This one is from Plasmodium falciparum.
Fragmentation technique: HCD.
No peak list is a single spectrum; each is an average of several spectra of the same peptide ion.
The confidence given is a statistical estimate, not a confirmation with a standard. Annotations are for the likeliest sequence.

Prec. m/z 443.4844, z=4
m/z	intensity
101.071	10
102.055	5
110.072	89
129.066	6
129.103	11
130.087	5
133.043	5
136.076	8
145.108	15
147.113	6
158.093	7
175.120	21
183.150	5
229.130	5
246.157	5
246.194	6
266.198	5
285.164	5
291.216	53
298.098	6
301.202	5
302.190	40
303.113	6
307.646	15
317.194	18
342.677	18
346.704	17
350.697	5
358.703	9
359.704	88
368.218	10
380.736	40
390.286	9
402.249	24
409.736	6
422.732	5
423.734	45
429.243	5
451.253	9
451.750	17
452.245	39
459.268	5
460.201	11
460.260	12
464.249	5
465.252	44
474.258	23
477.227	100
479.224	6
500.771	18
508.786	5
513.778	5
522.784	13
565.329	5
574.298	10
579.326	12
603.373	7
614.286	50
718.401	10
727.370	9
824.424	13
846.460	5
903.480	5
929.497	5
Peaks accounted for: 175.120 y_1 +R | 246.157 y_2 +A | 317.194 y_3 +A | 477.227 y_4 +C(+57.02) | 614.286 y_5 +H | 307.646 y_5 2+ | 727.370 y_6 +L | 824.424 y_7 +P | 603.373 b_3 +(+144.10)-AK(+144.10)D | 302.190 b_3 2+ | 718.401 b_4 +D | 359.704 b_4 2+ | 846.460 b_5 +Q | 423.734 b_5 2+ | 474.258 b_6 2+ +T | 522.784 b_7 2+ +P | 579.326 b_8 2+ +L | 158.093 y_1-NH3 | 229.130 y_2-NH3 | 460.201 y_4-NH3 | 350.697 b_4-H2O 2+ | 929.497 b_6-H2O | 465.252 b_6-H2O 2+ | 513.778 b_7-H2O 2+ | 298.098 internal HC(+57.02) | 303.113 internal C(+57.02)AA | 101.071 immonium Q | 110.072 immonium H | 133.043 immonium C(cam) | 145.108 tag ion
Leading candidate: (+144.10)-AK(+144.10)DDQTPLHC(+57.02)AAR
Confidence: very high, 99%
Chemical formula: C68[13C]6H123N23[15N]2O23S
Monoisotopic mass: 1769.9086 Da
Backbone bonds with an ion: 10 of 12
Residues the ladder does not order: A1-D3